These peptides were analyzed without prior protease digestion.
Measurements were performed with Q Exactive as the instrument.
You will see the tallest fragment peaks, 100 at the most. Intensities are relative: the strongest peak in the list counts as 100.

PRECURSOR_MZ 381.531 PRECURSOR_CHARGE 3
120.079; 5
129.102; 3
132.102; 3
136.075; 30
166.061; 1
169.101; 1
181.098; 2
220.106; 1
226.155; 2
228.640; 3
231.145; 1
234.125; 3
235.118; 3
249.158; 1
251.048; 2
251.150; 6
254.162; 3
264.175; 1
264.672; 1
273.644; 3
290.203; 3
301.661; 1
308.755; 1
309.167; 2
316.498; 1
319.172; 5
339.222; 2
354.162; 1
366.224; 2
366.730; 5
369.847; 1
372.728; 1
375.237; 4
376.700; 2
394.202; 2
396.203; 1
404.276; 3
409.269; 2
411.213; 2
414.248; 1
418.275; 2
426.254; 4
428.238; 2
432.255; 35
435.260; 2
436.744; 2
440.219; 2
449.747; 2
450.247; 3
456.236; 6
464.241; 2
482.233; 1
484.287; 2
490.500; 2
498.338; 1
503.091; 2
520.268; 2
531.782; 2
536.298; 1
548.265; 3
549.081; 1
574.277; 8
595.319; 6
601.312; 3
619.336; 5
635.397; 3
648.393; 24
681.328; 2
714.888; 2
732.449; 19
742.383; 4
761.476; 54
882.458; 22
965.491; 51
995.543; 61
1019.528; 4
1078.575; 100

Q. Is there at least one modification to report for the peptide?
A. Yes, it is modified: oxidation on M1.

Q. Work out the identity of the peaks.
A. 132.102: y1 | 375.237: y3 | 432.255: y4 | 595.319: y5 | 742.383: y6 | 449.747: y7++ | 995.543: y8 | 548.265: b4 | 414.248: y4-H2O | 181.098: b2-CH4SO | 520.268: a4 | 120.079: immonium F | 136.075: immonium Y

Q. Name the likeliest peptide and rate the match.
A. M(+15.99)PRFYGSRL
Confidence in the match: 99%

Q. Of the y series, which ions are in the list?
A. y1, y3, y4, y5, y6, y7 and y8.

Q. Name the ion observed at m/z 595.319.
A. Ion: y5. m/z: 595.319. Corresponds to the last 5 residues (YGSRL), charge 1+.